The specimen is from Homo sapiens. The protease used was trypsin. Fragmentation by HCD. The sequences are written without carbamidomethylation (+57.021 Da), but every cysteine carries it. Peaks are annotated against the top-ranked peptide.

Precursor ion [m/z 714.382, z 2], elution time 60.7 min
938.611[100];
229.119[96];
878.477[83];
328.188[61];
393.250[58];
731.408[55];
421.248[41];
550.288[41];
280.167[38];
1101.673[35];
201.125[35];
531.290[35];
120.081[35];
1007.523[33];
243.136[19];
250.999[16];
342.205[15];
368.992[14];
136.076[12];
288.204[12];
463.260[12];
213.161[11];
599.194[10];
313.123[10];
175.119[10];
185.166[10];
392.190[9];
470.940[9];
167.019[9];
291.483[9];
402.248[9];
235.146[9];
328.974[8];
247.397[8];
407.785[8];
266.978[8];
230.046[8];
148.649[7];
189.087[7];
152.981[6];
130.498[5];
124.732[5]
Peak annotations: y1 175.12, y2 288.20, y3 402.25, y4 531.29, y6 731.41, y7 878.48, y8 1007.52, b4 421.25, b5 550.29, a3 280.17, a4 393.25, int(VLE) 342.21, Imm-F 120.08
Interpretation: [-17.0265]-QPVLEFSLENLR
Confidence: firm, 99%
Could also be: nothing close
Modified residues: cyclisation to pyroglutamate on the N-terminus
Chemical formula: C65H102N16O20
Intensity explained: 46%
Protein match: KAT8 regulatory NSL complex subunit 1 (KANSL1, Q7Z3B3)